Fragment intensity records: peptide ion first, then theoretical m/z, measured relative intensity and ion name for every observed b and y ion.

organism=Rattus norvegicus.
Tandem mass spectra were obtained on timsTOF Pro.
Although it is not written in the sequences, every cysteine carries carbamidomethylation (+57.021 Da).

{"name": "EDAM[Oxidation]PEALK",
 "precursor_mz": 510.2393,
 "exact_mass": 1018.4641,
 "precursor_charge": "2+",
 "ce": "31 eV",
 "peaks": [[260.1969, 46, "y2"], [331.2340, 31, "y3"], [460.2766, 28, "y4"], [557.3293, 100, "y5"], [704.3647, 23, "y6"], [775.4019, 26, "y7"], [890.4288, 29, "y8"]]}

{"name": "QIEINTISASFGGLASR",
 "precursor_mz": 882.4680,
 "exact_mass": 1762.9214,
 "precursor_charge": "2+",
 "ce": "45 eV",
 "peaks": [[242.1499, 21, "b2"], [262.1510, 10, "y2"], [333.1881, 19, "y3"], [371.1925, 31, "b3"], [446.2722, 5, "y4"], [484.2766, 16, "b4"], [503.2936, 8, "y5"], [560.3151, 30, "y6"], [598.3195, 8, "b5"], [699.3672, 30, "b6"], [707.3835, 25, "y7"], [794.4155, 29, "y8"], [812.4512, 11, "b7"], [865.4526, 45, "y9"], [899.4833, 7, "b8"], [952.4847, 100, "y10"], [970.5204, 2, "b9"], [1057.5524, 7, "b10"], [1065.5687, 31, "y11"], [1166.6165, 10, "y12"], [1261.6423, 3, "b12"], [1280.6593, 20, "y13"], [1393.7434, 4, "y14"], [1522.7860, 5, "y15"]]}

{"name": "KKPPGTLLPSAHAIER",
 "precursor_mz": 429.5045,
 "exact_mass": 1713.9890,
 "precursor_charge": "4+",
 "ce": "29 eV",
 "peaks": [[304.1616, 21, "y2"], [313.1745, 100, "y5^2+"], [348.6930, 59, "y6^2+"], [392.2090, 53, "y7^2+"], [417.2456, 62, "y3"], [440.7354, 54, "y8^2+"], [488.2827, 46, "y4"], [497.2774, 57, "y9^2+"], [604.3433, 30, "y11^2+"], [609.3719, 25, "b6"], [625.3416, 50, "y5"], [696.3787, 69, "y6"], [722.4559, 16, "b7"], [783.4108, 86, "y7"], [880.4636, 49, "y8"], [993.5476, 36, "y9"]]}